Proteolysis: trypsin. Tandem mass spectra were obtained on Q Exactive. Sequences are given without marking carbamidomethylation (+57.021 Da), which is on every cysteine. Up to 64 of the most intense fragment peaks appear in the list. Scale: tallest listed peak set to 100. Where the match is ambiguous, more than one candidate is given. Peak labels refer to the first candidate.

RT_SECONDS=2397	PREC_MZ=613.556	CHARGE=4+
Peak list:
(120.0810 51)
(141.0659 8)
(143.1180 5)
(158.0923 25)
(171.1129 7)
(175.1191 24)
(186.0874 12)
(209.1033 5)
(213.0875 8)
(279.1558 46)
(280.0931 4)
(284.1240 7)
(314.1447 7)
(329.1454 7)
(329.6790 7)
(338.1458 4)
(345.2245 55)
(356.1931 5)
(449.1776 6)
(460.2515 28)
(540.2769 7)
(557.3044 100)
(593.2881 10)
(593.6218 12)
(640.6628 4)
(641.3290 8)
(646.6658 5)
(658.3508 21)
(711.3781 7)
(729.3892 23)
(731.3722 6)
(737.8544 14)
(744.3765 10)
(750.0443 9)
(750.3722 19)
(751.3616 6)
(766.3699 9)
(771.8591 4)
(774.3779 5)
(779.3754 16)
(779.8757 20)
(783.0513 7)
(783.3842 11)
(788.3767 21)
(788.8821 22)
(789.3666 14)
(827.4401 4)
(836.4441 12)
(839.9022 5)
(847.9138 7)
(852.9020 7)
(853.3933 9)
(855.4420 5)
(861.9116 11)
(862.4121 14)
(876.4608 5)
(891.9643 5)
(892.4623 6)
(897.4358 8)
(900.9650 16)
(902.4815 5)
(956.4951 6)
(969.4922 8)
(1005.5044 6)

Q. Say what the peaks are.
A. 175.1191 is y1 | 345.2245 is y3 | 460.2515 is y4 | 557.3044 is y5 | 279.1558 is y5^2 | 658.3508 is y6 | 329.6790 is y6^2 | 729.3892 is y7 | 876.4608 is y8 | 744.3765 is y14^2 | 836.4441 is y16^2 | 900.9650 is y17^2 | 969.4922 is y18^2 | 646.6658 is y18^3 | 186.0874 is b2 | 314.1447 is b3 | 737.8544 is b14^2 | 788.3767 is b15^2 | 861.9116 is b16^2 | 897.4358 is b17^2 | 540.2769 is y5-17 | 641.3290 is y6-17 | 711.3781 is y7-18 | 356.1931 is y7-18^2 | 827.4401 is y16-18^2 | 891.9643 is y17-18^2 | 779.3754 is b15-18^2 | 852.9020 is b16-18^2 | 853.3933 is b16-17^2 | 158.0923 is a2 | 143.1180 is AV-28 internal | 171.1129 is AV internal | 209.1033 is AH internal | 213.0875 is PD internal | 284.1240 is PDA internal | 329.1454 is AQE internal | 338.1458 is EAH internal | 120.0810 is imm(F) | 779.8757 is b15-18^2 isotope | 788.8821 is b15^2 isotope | 862.4121 is b16^2 isotope | 892.4623 is y17-18^2 isotope

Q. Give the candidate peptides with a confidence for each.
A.
1. NAQEAHEAIRPAGETFATPDAVR (99%)